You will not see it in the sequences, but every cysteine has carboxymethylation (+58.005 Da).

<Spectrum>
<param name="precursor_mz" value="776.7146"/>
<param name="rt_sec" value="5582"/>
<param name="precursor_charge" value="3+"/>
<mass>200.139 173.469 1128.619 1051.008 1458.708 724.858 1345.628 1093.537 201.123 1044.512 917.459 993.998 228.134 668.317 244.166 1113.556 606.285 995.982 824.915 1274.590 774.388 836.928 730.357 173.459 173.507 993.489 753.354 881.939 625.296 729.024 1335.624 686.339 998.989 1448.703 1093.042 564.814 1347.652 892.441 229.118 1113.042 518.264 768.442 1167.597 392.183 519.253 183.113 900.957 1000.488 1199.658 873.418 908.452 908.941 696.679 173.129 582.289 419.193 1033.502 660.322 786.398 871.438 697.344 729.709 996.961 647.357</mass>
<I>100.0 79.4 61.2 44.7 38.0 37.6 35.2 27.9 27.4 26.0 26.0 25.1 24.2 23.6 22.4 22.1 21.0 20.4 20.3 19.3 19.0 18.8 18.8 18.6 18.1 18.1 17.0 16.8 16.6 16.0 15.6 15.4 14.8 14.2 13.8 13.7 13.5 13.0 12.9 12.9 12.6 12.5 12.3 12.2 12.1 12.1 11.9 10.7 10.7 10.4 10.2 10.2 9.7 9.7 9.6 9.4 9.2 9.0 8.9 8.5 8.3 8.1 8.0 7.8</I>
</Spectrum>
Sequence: NIDGQQTIIACIESHQFQPK
Match confidence: 99%
PTMs: only the fixed ones
Intensity explained: 34%
Cleavages seen: 13 of 19
Measured neutral mass: 2327.122 Da
Fragment matches:
a(2)	200.14
y(18)++	1051.01
y(12)	1458.71
y(11)	1345.63
y(17)++ isotope	994.00
b(2)	228.13
y(2)	244.17
y(9)	1113.56
y(10)	1274.59
y(14)++	836.93
y(17)++	993.49
y(15)-NH3++	892.44
y(15)++	900.96
y(8)	1000.49
y(13)++	786.40
y(7)	871.44
y(5)	647.36

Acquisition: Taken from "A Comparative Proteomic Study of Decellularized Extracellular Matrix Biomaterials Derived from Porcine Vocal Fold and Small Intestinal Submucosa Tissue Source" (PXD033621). Derived from Sus scrofa. Sample details: material: vocal fold; treatment: native (not decellularized). Proteins were subjected to digestion with trypsin. Instrument: Orbitrap Fusion.